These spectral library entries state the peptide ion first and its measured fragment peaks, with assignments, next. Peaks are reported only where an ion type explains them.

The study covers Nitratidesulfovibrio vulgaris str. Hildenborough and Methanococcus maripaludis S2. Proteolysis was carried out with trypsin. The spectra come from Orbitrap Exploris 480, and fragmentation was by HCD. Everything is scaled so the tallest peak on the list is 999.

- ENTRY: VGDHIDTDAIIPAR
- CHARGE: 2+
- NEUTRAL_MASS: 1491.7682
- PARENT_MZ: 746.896
> mz=110.072 int=170 = imm. H
> mz=129.103 int=128 = a2+
> mz=175.120 int=181 = y1+
> mz=251.151 int=51 = internal HI
> mz=253.094 int=56 = internal DH
> mz=310.115 int=72 = internal GDH
> mz=326.183 int=88 = y3-NH3+
> mz=343.210 int=506 = y3+
> mz=366.177 int=49 = internal DHI
> mz=381.189 int=284 = a4+
> mz=409.185 int=439 = b4+
> mz=456.295 int=152 = y4+
> mz=494.275 int=267 = a5+
> mz=522.270 int=302 = b5+
> mz=569.379 int=64 = y5+
> mz=611.335 int=357 = y11++
> mz=637.296 int=168 = b6+
> mz=640.416 int=298 = y6+
> mz=668.851 int=76 = y12++
> mz=697.361 int=151 = y13++
> mz=737.889 int=235 = p-H2O++
> mz=738.380 int=203 = p-NH3++
> mz=755.446 int=144 = y7+
> mz=853.371 int=116 = b8+
> mz=856.493 int=279 = y8+
> mz=924.409 int=128 = b9+
> mz=971.520 int=999 = y9+
> mz=1037.491 int=150 = b10+
> mz=1084.605 int=486 = y10+
> mz=1150.574 int=168 = b11+
ID confidence: 99%

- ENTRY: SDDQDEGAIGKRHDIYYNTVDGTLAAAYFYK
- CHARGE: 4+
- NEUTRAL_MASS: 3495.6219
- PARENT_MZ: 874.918
> mz=120.081 int=100 = imm. F
> mz=129.103 int=238 = y1-H2O+
> mz=136.076 int=422 = imm. Y
> mz=147.113 int=131 = y1+
> mz=203.067 int=150 = b2+
> mz=310.177 int=190 = y2+
> mz=318.095 int=94 = b3+
> mz=457.246 int=207 = y3+
> mz=561.181 int=70 = b5+
> mz=620.313 int=209 = y4+
> mz=691.347 int=338 = y5+
> mz=693.319 int=95 = b18+++
> mz=726.998 int=153 = b19+++
> mz=762.385 int=651 = y6+
> mz=819.393 int=74 = b15++
> mz=833.422 int=999 = y7+
> mz=851.060 int=79 = b23+++
> mz=900.924 int=131 = b16++
> mz=917.482 int=74 = y24+++
> mz=946.506 int=264 = y8+
> mz=982.448 int=221 = b17++
> mz=1039.473 int=381 = b18++
> mz=1047.550 int=82 = y9+
> mz=1081.003 int=355 = b19-H2O++
> mz=1081.491 int=492 = b19-NH3++
> mz=1090.003 int=419 = b19++
> mz=1104.577 int=160 = y10+
> mz=1130.532 int=69 = b20-H2O++
> mz=1139.527 int=216 = b20++
> mz=1197.037 int=210 = b21++
> mz=1201.597 int=156 = y11-H2O+
> mz=1219.602 int=445 = y11+
> mz=1225.555 int=160 = b22++
> mz=1267.073 int=357 = b23-H2O++
> mz=1276.091 int=205 = b23++
ID confidence: 99%

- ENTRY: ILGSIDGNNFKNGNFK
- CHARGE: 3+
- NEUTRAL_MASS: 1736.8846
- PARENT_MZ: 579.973
> mz=120.081 int=110 = imm. F
> mz=129.103 int=244 = y1-H2O+
> mz=130.087 int=73 = y1-NH3+
> mz=145.061 int=44 = internal GS
> mz=147.113 int=146 = y1+
> mz=171.113 int=43 = internal LG
> mz=173.129 int=95 = internal SI-CO
> mz=199.181 int=999 = a2+
> mz=201.124 int=51 = internal SI
> mz=227.176 int=312 = b2+
> mz=229.119 int=58 = internal ID
> mz=240.135 int=149 = internal LGS-H2O
> mz=258.146 int=87 = internal LGS
> mz=284.198 int=49 = b3+
> mz=294.182 int=119 = y2+
> mz=353.217 int=43 = b4-H2O+
> mz=373.174 int=69 = internal GSID
> mz=465.247 int=120 = y4+
> mz=541.775 int=37 = y9++
> mz=561.773 int=53 = y10-NH3++
> mz=562.266 int=67 = y5-NH3+
> mz=570.284 int=334 = y10++
> mz=618.793 int=33 = y11-H2O++
> mz=619.286 int=66 = y11-NH3++
> mz=627.798 int=407 = y11++
> mz=675.334 int=35 = y12-H2O++
> mz=675.827 int=45 = y12-NH3++
> mz=684.339 int=209 = y12++
> mz=690.354 int=31 = y6-NH3+
> mz=707.385 int=160 = y6+
> mz=718.857 int=39 = y13-H2O++
> mz=719.349 int=48 = y13-NH3++
> mz=727.856 int=163 = y13++
> mz=747.362 int=144 = y14-H2O++
> mz=747.856 int=267 = y14-NH3++
> mz=756.367 int=988 = y14++
> mz=803.905 int=49 = y15-H2O++
> mz=804.402 int=105 = y15-NH3++
> mz=812.910 int=298 = y15++
> mz=854.454 int=153 = y7+
> mz=951.472 int=52 = y8-NH3+
> mz=968.499 int=129 = y8+
> mz=1065.505 int=35 = y9-NH3+
> mz=1082.542 int=68 = y9+
> mz=1122.530 int=78 = y10-NH3+
> mz=1139.560 int=211 = y10+
> mz=1237.564 int=133 = y11-NH3+
> mz=1254.589 int=284 = y11+
ID confidence: 99%

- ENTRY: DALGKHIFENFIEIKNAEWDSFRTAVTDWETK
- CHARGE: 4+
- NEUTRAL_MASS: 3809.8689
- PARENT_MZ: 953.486
> mz=120.081 int=250 = imm. F
> mz=129.103 int=696 = y1-H2O+
> mz=147.113 int=254 = y1+
> mz=186.124 int=229 = internal GK
> mz=187.072 int=128 = b2+
> mz=248.161 int=537 = y2+
> mz=300.157 int=141 = b3+
> mz=357.179 int=128 = b4+
> mz=563.285 int=791 = y4+
> mz=604.320 int=211 = b6-H2O+
> mz=628.314 int=132 = b11-NH3++
> mz=636.826 int=343 = b11++
> mz=693.365 int=189 = b12++
> mz=720.861 int=380 = y12++
> mz=728.682 int=139 = y18+++
> mz=735.413 int=167 = b7+
> mz=757.888 int=567 = b13++
> mz=766.385 int=148 = y19+++
> mz=779.365 int=119 = y6+
> mz=814.432 int=189 = b14++
> mz=871.425 int=151 = y14++
> mz=906.960 int=118 = y30++++
> mz=907.213 int=154 = y30++++ M+1
> mz=907.466 int=246 = y30++++ M+2
> mz=924.722 int=135 = y31++++
> mz=924.974 int=311 = y31++++ M+1
> mz=925.228 int=253 = y31++++ M+2
> mz=948.975 int=200 = p-H2O++++
> mz=949.223 int=809 = p-NH3++++
> mz=949.477 int=804 = y8+
> mz=971.466 int=293 = y16++
> mz=1011.528 int=117 = b9+
> mz=1026.166 int=257 = y25+++
> mz=1028.479 int=999 = y17++
> mz=1063.865 int=137 = y26+++
> mz=1083.545 int=331 = b28+++
> mz=1092.534 int=570 = y18++
> mz=1109.548 int=458 = y27+++
> mz=1149.072 int=311 = y19++
> mz=1171.248 int=145 = y29+++
> mz=1186.093 int=171 = b20++
> mz=1188.588 int=235 = b30+++
> mz=1213.586 int=487 = y20++
> mz=1270.137 int=208 = y21++
> mz=1514.769 int=122 = b13+
ID confidence: 90%